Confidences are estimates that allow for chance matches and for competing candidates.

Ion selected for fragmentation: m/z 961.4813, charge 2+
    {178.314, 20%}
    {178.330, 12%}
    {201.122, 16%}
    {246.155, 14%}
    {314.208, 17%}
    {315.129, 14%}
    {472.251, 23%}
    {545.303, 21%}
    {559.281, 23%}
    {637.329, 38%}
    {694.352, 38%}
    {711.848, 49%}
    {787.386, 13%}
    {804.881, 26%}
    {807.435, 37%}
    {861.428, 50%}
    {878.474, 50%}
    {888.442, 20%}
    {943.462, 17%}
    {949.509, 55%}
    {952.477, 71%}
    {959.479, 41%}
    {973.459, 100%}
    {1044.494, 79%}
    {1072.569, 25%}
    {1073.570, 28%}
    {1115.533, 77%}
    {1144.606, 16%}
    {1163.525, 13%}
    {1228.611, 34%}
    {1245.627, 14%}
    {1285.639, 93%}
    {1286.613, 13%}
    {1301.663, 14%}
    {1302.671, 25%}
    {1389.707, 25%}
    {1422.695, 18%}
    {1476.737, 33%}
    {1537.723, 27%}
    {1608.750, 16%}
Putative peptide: SILADHGLAAPSEDEVAAR, 99%
Mods: none | Monoisotopic mass: 1920.9541 Da | Explained intensity: 71% | Bond coverage: 11 of 18 | Observed mass: 1920.948 Da
Labelled peaks: 201.122 -> b2+, 246.155 -> y2+, 314.208 -> b3+, 545.303 -> y5+, 637.329 -> b6+, 694.352 -> b7+, 711.848 -> y14++, 804.881 -> y16++, 807.435 -> b8+, 861.428 -> y17++, 878.474 -> b9+, 949.509 -> b10+, 952.477 -> precursor-H2O++, 973.459 -> y9+, 1044.494 -> y10+, 1115.533 -> y11+, 1228.611 -> y12+, 1285.639 -> y13+, 1422.695 -> y14+, 1537.723 -> y15+, 1608.750 -> y16+
Probable co-eluting peptide: LSSSASSGTAIATDLSPEAR (2+), giving 472.251 -> y4+, 559.281 -> y5+, 888.442 -> y8+, 959.479 -> y9+, 1072.569 -> y10+, 1301.663 -> y13+

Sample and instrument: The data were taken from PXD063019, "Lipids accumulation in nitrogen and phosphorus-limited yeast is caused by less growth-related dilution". The study's record names Yarrowia lipolytica and Rhodotorula toruloides. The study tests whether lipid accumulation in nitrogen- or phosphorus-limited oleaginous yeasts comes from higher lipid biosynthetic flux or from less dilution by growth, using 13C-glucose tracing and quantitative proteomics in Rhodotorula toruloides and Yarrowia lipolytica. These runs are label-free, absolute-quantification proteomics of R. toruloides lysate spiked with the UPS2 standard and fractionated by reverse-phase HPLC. Sample details: strain: IFO0880; material: cells; method: label-free data-dependent acquisition, Orbitrap Fusion Lumos. Cleavage enzyme: trypsin. Dissociation method: HCD.